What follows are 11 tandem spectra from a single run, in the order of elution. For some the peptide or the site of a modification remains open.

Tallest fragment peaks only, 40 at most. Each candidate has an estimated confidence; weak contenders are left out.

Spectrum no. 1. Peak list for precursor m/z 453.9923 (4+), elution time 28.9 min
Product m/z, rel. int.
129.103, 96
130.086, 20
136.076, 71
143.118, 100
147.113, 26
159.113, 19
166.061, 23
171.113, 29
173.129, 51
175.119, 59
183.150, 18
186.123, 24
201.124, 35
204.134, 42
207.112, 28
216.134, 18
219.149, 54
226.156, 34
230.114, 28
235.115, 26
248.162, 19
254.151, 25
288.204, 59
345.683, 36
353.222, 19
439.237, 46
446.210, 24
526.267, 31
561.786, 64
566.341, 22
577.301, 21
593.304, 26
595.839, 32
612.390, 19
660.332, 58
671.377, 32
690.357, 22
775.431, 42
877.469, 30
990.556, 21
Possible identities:
1) YATQLLASSPERGPHGK with an M+1 precursor | 90%
Modified residues: none
Share of listed intensity explained: 34%
Cleavages seen: 6 of 16
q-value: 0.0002
Identified fragments: 147.113 -> y1 | 204.134 -> y2 | 877.469 -> y8 | 439.237 -> y8^2 | 526.267 -> y10^2 | 561.786 -> y11^2 | 577.301 -> b5 | 129.103 -> y1-H2O | 130.086 -> y1-NH3 | 186.123 -> y2-H2O | 207.112 -> a2 | 136.076 -> Imm-Y

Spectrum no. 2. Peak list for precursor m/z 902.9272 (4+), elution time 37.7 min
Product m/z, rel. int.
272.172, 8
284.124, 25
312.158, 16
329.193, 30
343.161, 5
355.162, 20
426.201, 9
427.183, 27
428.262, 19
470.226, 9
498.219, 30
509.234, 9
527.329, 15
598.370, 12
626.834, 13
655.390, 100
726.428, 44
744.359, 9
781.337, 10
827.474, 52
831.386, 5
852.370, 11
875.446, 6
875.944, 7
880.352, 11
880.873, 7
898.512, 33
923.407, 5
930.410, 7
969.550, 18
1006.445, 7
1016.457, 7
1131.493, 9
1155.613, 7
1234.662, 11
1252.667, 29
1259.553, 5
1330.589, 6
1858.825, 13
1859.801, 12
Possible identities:
1) AAAESKGESGQDQADEQGVPVDDAPGEAATAGAVVGPR with an M+1 precursor | 90%
2) AAAESKGESGQDQADEQ[Deamidated]GVPVDDAPGEAATAGAVVGPR | 10%
Either deamidation, or the instrument picked a heavier isotope.
Modified residues: none
Share of listed intensity explained: 87%
Cleavages seen: 20 of 37
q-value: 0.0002
Identified fragments (first sequence): 272.172 -> y2 | 329.193 -> y3 | 428.262 -> y4 | 527.329 -> y5 | 598.370 -> y6 | 655.390 -> y7 | 726.428 -> y8 | 827.474 -> y9 | 898.512 -> y10 | 969.550 -> y11 | 1155.613 -> y13 | 1252.667 -> y14 | 626.834 -> y14^2 | 875.446 -> y19^2 | 343.161 -> b4 | 744.359 -> b8 | 831.386 -> b9 | 1016.457 -> b11 | 1131.493 -> b12 | 1259.553 -> b13 | 1330.589 -> b14 | 1858.825 -> b19 | 1234.662 -> y14-H2O | 284.124 -> int. DAP | 312.158 -> int. PVD | 355.162 -> int. APGE | 426.201 -> int. PGEAA | 427.183 -> int. PVDD | 498.219 -> int. PVDDA | 875.944 -> y19^2 iso1

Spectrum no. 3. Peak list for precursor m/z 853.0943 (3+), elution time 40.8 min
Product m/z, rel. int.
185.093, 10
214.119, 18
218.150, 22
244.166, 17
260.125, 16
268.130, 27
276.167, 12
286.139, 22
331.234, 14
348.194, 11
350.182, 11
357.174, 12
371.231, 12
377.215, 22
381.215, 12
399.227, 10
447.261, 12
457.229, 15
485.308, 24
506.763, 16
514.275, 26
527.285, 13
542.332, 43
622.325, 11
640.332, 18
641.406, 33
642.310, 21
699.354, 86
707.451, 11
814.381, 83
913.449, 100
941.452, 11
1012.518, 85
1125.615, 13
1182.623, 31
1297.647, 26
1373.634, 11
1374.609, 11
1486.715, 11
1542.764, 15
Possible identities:
1) TGTPSTIQDLGSTN[Deamidated]GIVVDGQHTTR with an M+1 precursor | 90%
Modified residues: deamidation on N14
Share of listed intensity explained: 71%
Cleavages seen: 12 of 24
From protein: DUF3662 and FHA domain-containing protein (OGH68_18790, A0ABY6I8J5)
Location: 242-266
Identified fragments: 276.167 -> y2 | 377.215 -> y3 | 514.275 -> y4 | 699.354 -> y6 | 350.182 -> y6^2 | 814.381 -> y7 | 913.449 -> y8 | 457.229 -> y8^2 | 1012.518 -> y9 | 506.763 -> y9^2 | 1182.623 -> y11 | 1297.647 -> y12 | 1542.764 -> y15 | 260.125 -> b3 | 357.174 -> b4 | 941.452 -> y18-NH3^2 | 640.332 -> b7-H2O | 185.093 -> int. PS | 268.130 -> int. TPS-H2O | 286.139 -> int. TPS | 399.227 -> int. PSTI | 527.285 -> int. PSTIQ | 642.310 -> int. PSTIQD

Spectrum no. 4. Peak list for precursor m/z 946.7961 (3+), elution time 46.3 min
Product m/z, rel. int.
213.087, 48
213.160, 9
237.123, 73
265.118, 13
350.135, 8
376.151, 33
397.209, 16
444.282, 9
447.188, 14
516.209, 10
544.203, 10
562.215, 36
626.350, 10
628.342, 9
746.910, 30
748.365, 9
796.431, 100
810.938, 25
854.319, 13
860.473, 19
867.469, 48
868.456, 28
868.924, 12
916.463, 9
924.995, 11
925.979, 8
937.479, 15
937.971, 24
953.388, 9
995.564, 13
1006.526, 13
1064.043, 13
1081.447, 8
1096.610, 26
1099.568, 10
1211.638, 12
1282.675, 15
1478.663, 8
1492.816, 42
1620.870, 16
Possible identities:
1) TYPDYADYEVGAPIADTKAPAGPVAER with an M+1 precursor | 99%
Modified residues: none
Share of listed intensity explained: 78%
Cleavages seen: 15 of 26
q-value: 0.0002
Identified fragments: 628.342 -> y6 | 796.431 -> y8 | 867.469 -> y9 | 995.564 -> y10 | 1096.610 -> y11 | 1211.638 -> y12 | 1282.675 -> y13 | 1492.816 -> y15 | 746.910 -> y15^2 | 1620.870 -> y17 | 810.938 -> y17^2 | 860.473 -> y18^2 | 924.995 -> y19^2 | 1006.526 -> y20^2 | 1064.043 -> y21^2 | 1099.568 -> y22^2 | 265.118 -> b2 | 237.123 -> a2 | 213.087 -> int. PD | 350.135 -> int. DYA | 376.151 -> int. YPD | 397.209 -> int. PIAD | 447.188 -> int. PDYA | 562.215 -> int. PDYAD | 626.350 -> int. PIADTK

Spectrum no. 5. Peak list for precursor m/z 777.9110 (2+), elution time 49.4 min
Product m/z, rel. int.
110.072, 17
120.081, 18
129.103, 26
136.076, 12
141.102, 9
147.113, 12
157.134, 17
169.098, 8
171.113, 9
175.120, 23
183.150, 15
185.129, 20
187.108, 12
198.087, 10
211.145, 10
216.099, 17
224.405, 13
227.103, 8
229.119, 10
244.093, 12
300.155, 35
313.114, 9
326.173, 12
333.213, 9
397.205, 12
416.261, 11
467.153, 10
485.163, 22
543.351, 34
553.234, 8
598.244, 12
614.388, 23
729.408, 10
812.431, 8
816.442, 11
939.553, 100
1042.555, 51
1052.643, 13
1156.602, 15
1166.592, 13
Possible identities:
1) N[Deamidated]GDGGTLPLDAPISVK | 85%
Modified residues: deamidation on N1
Share of listed intensity explained: 48%
Cleavages seen: 7 of 15
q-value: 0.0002
Identified fragments: 147.113 -> y1 | 333.213 -> y3 | 543.351 -> y5 | 614.388 -> y6 | 729.408 -> y7 | 939.553 -> y9 | 1052.643 -> y10 | 129.103 -> y1-H2O | 485.163 -> b6-H2O | 598.244 -> b7-H2O | 198.087 -> int. GGT-H2O | 216.099 -> int. GGT | 300.155 -> int. LDA | 326.173 -> int. PLD

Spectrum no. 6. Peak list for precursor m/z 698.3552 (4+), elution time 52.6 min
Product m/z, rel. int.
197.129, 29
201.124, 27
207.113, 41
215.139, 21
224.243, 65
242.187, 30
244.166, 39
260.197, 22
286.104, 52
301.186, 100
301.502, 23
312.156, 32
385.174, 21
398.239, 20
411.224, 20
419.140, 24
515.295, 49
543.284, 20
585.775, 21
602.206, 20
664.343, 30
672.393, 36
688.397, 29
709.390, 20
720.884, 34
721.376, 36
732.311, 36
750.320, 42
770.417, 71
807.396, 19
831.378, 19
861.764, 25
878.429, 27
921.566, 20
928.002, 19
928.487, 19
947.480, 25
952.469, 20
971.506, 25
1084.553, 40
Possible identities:
1) QFC[Carbamidomethyl]GGSLVSDTVVLTAAHC[Carbamidomethyl]VTGTK[Carbamidomethyl]PK | 30%
2) QFC[Carbamidomethyl]GGSLVSDTVVLTAAHC[Carbamidomethyl]VTGTKPK[Carbamidomethyl] | 5%
The site of the modification is ambiguous.
Identified fragments (first sequence): 244.166 -> y2 | 688.397 -> y6 | 1084.553 -> y9 | 664.343 -> y12^2 | 720.884 -> y13^2 | 770.417 -> y14^2 | 971.506 -> y18^2 | 750.320 -> b7 | 419.140 -> b3-NH3 | 732.311 -> b7-H2O | 831.378 -> b8-H2O

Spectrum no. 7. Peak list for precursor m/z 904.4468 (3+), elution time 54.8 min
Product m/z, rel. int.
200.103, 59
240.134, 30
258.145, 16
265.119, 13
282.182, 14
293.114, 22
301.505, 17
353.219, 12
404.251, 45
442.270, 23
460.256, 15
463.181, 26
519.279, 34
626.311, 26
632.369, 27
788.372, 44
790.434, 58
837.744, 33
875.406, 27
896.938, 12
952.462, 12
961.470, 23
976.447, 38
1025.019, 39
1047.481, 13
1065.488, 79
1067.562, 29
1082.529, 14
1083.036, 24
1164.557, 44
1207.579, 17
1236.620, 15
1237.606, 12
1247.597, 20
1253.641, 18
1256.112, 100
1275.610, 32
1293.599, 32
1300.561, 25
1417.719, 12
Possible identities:
1) EKLAPALTGADWYEVC[Carbamidomethyl]DGTIDSAVK with an M+2 precursor | 90%
Modified residues: carbamidomethylation on C16
Share of listed intensity explained: 41%
Cleavages seen: 9 of 24
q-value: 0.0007
Identified fragments: 404.251 -> y4 | 519.279 -> y5 | 632.369 -> y6 | 790.434 -> y8 | 1065.488 -> y10 | 1164.557 -> y11 | 1293.599 -> y12 | 258.145 -> b2 | 442.270 -> b4 | 1047.481 -> y10-H2O | 240.134 -> b2-H2O | 353.219 -> b3-H2O | 1236.620 -> b12-NH3 | 265.119 -> int. YE-CO | 282.182 -> int. LAP | 293.114 -> int. YE

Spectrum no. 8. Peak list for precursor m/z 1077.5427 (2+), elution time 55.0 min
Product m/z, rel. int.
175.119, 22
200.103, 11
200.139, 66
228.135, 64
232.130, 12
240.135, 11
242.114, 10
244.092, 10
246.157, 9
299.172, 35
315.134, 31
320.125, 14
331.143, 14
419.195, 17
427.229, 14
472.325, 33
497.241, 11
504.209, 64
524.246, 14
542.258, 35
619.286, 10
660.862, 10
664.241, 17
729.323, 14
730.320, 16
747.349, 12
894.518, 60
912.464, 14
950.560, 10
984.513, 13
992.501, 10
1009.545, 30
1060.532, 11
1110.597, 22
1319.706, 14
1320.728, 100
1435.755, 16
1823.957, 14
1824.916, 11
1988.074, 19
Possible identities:
1) AVC[Carbamidomethyl]PGSFDPITN[Deamidated]GHLDIIAR | 99%
Modified residues: carbamidomethylation on C3 and deamidation on N12
Share of listed intensity explained: 46%
Cleavages seen: 9 of 19
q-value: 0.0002
From protein: Phosphopantetheine adenylyltransferase (coaD, A0ABY6II55)
Location: 4-23
Identified fragments: 175.119 -> y1 | 246.157 -> y2 | 472.325 -> y4 | 894.518 -> y8 | 1009.545 -> y9 | 1110.597 -> y10 | 1320.728 -> y12 | 660.862 -> y12^2 | 1435.755 -> y13 | 1823.957 -> y17 | 912.464 -> y17^2 | 331.143 -> b3 | 242.114 -> int. PGS | 504.209 -> int. PGSFD

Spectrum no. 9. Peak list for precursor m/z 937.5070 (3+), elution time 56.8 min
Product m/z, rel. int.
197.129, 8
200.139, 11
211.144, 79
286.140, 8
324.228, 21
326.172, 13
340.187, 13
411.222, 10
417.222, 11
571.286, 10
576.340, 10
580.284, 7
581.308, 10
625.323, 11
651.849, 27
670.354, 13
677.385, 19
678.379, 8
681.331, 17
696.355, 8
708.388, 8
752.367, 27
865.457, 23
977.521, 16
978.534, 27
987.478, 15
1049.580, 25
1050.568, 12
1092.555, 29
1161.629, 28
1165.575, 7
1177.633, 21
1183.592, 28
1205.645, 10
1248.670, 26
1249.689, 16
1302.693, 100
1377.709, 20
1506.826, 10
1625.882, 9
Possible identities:
1) DGKGNVVTSEPVPLLPIDSNVTSTGAIK with an M+2 precursor | 90%
Modified residues: none
Share of listed intensity explained: 57%
Cleavages seen: 11 of 27
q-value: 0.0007
Identified fragments: 576.340 -> y6 | 677.385 -> y7 | 977.521 -> y10 | 1092.555 -> y11 | 1205.645 -> y12 | 1302.693 -> y13 | 651.849 -> y13^2 | 708.388 -> y14^2 | 1625.882 -> y16 | 571.286 -> b6 | 286.140 -> b6^2 | 670.354 -> b7 | 987.478 -> b10 | 1183.592 -> b12 | 1506.826 -> b15 | 1165.575 -> b12-H2O | 197.129 -> int. PV | 211.144 -> int. PL | 324.228 -> int. PLL | 326.172 -> int. EPV

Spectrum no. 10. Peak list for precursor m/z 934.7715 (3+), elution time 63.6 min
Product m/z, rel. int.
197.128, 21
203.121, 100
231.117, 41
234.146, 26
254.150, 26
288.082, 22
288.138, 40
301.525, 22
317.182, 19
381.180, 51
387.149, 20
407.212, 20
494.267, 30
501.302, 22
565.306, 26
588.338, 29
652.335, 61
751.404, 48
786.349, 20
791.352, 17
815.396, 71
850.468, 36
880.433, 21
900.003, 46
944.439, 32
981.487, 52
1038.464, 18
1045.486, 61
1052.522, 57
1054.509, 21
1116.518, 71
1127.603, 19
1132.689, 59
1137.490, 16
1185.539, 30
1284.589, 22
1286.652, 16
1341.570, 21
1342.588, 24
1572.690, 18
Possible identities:
1) VMGFTNMKEFVGDDIATEYSALM[Oxidation]SK with an M+2 precursor | 99%
Modified residues: oxidation on M23
Share of listed intensity explained: 69%
Cleavages seen: 15 of 24
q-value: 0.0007
From protein: 4-hydroxyphenylpyruvate dioxygenase (hppD, A0ABY6I8Q6)
Location: 207-231
Identified fragments: 234.146 -> y2 | 381.180 -> y3 | 494.267 -> y4 | 565.306 -> y5 | 652.335 -> y6 | 815.396 -> y7 | 944.439 -> y8 | 1045.486 -> y9 | 1116.518 -> y10 | 231.117 -> b2 | 288.138 -> b3 | 1038.464 -> b9 | 1185.539 -> b10 | 1284.589 -> b11 | 786.349 -> b14^2 | 317.182 -> y3-CH4SO | 501.302 -> y5-CH4SO | 588.338 -> y6-CH4SO | 981.487 -> y9-CH4SO | 1052.522 -> y10-CH4SO | 1342.588 -> y24-NH3^2 | 203.121 -> a2 | 288.082 -> int. GDD | 387.149 -> int. VGDD

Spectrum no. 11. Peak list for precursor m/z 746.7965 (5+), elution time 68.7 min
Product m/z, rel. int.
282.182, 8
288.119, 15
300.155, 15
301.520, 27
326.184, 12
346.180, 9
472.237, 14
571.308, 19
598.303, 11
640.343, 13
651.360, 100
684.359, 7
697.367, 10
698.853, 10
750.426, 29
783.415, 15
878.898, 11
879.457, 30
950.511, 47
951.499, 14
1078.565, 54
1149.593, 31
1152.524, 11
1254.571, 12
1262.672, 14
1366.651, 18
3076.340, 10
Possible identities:
1) LADTAVLTSDNPRGEDPLAILATMLAGAAEVPIHER with an M+2 precursor | 90%
Modified residues: none
Share of listed intensity explained: 75%
Cleavages seen: 12 of 35
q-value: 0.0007
From protein: UDP-N-acetylmuramoyl-L-alanyl-D-glutamate--2,6-diaminopimelate ligase (murE, A0ABY6I3T1)
Location: 455-490
Identified fragments: 651.360 -> y5 | 326.184 -> y5^2 | 750.426 -> y6 | 879.457 -> y7 | 950.511 -> y8 | 1078.565 -> y10 | 1149.593 -> y11 | 1262.672 -> y12 | 697.367 -> y13^2 | 783.415 -> y15^2 | 300.155 -> b3 | 472.237 -> b5 | 571.308 -> b6 | 282.182 -> int. PLA | 288.119 -> int. ADT | 346.180 -> int. TML

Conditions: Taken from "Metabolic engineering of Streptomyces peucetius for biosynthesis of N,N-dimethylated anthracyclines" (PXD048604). In terms of species, the sample is from Streptomyces peucetius subsp. caesius. Protein cleavage by trypsin. Spectra from Q Exactive HF, fragmentation method HCD.